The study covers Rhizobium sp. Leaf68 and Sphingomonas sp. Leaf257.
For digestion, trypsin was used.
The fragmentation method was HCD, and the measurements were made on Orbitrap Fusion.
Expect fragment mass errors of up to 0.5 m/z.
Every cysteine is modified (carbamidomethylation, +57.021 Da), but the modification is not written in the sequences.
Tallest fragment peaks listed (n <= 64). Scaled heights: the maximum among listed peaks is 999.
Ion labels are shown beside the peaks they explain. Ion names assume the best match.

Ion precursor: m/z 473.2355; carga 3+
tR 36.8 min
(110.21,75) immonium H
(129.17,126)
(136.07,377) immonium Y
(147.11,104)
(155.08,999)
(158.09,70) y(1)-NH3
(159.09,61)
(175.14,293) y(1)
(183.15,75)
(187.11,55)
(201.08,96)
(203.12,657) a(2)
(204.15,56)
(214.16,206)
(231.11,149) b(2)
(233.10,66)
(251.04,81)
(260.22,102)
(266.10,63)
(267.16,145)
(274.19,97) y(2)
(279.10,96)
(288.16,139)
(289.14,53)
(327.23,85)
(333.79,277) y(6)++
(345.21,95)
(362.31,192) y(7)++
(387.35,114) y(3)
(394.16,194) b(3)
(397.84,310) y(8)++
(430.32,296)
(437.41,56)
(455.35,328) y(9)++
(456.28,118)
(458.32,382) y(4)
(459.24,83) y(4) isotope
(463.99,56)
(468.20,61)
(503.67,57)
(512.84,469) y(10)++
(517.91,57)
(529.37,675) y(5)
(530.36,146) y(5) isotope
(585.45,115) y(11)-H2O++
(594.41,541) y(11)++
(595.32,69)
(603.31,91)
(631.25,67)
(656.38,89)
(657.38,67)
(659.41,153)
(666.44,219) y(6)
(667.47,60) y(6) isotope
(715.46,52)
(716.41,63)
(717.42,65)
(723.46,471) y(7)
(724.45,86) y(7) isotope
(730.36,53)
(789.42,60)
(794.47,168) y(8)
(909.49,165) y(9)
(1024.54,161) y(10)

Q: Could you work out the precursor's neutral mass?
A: Neutral mass: 1416.685 Da; formula: (m/z − 1.00728) × 3.

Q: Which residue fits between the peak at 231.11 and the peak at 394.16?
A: Gap: 163.05 | Match: tyrosine (Y) | Residue mass: 163.06

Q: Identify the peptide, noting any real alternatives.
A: VMYDDAGHAAIVR (secure, 99%)

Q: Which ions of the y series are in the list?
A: y1, y2, y3, y4, y5, y6, y7, y8, y9, y10 and y11.